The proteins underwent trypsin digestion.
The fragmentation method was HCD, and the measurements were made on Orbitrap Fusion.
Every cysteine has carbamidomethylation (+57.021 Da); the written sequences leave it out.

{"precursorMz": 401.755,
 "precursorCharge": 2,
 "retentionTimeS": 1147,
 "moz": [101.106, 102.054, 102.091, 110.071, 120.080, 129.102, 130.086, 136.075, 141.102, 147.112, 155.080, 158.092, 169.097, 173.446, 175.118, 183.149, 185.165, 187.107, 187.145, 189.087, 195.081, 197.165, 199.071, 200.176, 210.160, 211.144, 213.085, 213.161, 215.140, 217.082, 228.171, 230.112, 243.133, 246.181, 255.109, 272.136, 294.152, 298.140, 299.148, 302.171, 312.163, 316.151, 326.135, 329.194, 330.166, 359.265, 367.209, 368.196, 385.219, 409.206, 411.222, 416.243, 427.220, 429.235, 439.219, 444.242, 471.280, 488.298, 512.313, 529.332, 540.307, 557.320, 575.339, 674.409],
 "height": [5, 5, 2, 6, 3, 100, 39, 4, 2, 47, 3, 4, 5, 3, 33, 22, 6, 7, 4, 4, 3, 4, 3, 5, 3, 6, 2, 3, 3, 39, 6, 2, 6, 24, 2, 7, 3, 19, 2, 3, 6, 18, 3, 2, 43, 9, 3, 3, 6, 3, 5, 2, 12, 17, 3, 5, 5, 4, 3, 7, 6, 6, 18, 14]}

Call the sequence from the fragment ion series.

Precursor at m/z 401.755 and 2+, hence neutral mass 801.495 Da.

y series | from C-terminus | start H2O + H+ (19.018):
y1 147.112: +128.094 = K
y2 246.181: +99.069 = V
y3 359.265: +113.084 = L/I
y5 575.339: +216.074 = possibly D + T, or E + S (order not shown)
y6 674.409: +99.070 = V
From: last y ion; to: whole peptide (MH+); difference: 128.09 = K

We read the b series from the N-terminus, starting from a proton (1.007):
b2 228.171: +227.164 = possibly K + V (order not shown)
b4 444.242: +216.071 = possibly D + T, or E + S (order not shown)
Beyond the last b ion, up to the whole peptide (MH+, less water): 340.25 = a gap, left open

Partial sequence: KV[gap 216.071]LVK. I and L are not distinguished.

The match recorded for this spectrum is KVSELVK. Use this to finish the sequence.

SE accounts for the 216.071 gap (calc. 216.075).
Whole peptide: calculated 801.496 Da, measured 801.495.

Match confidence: 0.99
Labelled peaks: 101.106 a1, 102.054 imm(E), 129.102 y1-H2O, 130.086 y1-NH3, 147.112 y1, 200.176 a2, 210.160 b2-H2O, 211.144 b2-NH3, 228.171 b2, 246.181 y2, 298.140 int VSE-H2O, 316.151 int VSE, 329.194 y6-NH3²⁺, 330.166 int SEL, 359.265 y3, 427.220 b4-NH3, 429.235 int VSEL, 444.242 b4, 471.280 y4-NH3, 540.307 b5-NH3, 575.339 y5, 674.409 y6